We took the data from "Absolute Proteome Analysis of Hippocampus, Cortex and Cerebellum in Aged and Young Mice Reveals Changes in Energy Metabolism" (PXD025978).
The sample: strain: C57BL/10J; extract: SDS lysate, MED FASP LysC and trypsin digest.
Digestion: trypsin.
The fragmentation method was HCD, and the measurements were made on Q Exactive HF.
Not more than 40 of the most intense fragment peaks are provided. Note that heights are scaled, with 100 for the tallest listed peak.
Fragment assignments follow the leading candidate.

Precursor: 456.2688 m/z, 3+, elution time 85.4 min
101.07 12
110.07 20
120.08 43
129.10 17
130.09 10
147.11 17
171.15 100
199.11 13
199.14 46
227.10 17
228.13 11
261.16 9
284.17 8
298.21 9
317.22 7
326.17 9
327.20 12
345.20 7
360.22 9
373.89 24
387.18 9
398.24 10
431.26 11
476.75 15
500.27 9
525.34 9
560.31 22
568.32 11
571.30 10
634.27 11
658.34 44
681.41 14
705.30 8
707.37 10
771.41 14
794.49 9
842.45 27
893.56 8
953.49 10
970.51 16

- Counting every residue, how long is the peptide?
  13 residues long.

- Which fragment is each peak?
    171.15 a(2)
  199.14 b(2)
  658.34 y(6)
  842.45 y(8)
  110.07 immonium H
  129.10 y(1)-H2O
  147.11 y(1)
  970.51 y(9)
  476.75 y(9)-H2O^2+
  771.41 y(7)
  327.20 internal-VVQ
  101.07 immonium Q
  228.13 internal-VQ
  130.09 y(1)-NH3
  953.49 y(9)-NH3
  571.30 y(5)
  398.24 internal-VVQA
  500.27 y(4)
  387.18 y(3)
  525.34 b(5)
  298.21 b(3)
  284.17 y(2)

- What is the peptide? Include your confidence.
  VVVVQAISALCHK
Reliability: 0.99
Likely co-fragmented peptide: KWDTCAPEVILHAVGGK, charge 4, m/z 456.74; its peaks: y(3) 261.16, y(4) 360.22, y(5) 431.26, y(6) 568.32, b(5) 634.27, y(7) 681.41, b(6) 705.30, y(8) 794.49, y(9) 893.56